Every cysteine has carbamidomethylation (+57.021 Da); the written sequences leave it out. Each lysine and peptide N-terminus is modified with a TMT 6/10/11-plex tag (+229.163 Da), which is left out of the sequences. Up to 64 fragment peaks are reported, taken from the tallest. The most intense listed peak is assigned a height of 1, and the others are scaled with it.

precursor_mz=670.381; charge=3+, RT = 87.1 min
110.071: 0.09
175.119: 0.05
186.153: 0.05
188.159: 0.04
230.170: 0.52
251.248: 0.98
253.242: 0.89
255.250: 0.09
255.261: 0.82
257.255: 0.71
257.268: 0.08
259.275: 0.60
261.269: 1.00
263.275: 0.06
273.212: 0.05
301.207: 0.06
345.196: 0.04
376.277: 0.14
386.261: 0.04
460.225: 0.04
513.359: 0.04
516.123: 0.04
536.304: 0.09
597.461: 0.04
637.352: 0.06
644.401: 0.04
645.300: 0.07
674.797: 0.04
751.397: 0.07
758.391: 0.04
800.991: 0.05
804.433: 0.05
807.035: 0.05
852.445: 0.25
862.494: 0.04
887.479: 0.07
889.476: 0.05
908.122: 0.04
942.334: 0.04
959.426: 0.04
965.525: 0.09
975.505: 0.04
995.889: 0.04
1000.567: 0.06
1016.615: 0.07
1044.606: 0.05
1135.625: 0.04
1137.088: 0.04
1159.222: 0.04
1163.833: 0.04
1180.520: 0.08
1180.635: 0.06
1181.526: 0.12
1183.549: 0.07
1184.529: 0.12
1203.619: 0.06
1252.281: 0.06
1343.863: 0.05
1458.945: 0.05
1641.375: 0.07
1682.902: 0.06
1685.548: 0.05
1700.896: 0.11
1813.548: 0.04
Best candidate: DDKNIITNTCK (0.90)
Calculated mass: 2008.1232 Da
Matched intensity: 16%
Bond coverage: 8 of 10
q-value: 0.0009
Protein match: Ankyrin repeat domain-containing protein 45 (MGAL_10B010104, A0A8B6HE85)
Taxon: Mytilus galloprovincialis
Observed mass: 2008.121 Da
Annotation:
- y1, 376.277
- y2, 536.304
- y3, 637.352
- y4, 751.397
- y5, 852.445
- y6, 965.525
- b1, 345.196
- b2, 460.225
- b5, 1044.606
- a5, 1016.615
- tag ion, 230.170

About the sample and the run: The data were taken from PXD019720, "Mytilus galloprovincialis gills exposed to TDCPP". The sample under study is from Mytilus galloprovincialis. The sample: run type: fraction series; material: gills; mixed conditions: control, solvent control (acetone) and TDCPP 10 µg/L at 7 and 28 days; extract: high pH reversed-phase peptide fraction; fraction: fraction 5. Proteins were subjected to digestion with trypsin. For these measurements the instrument was LTQ Orbitrap Elite.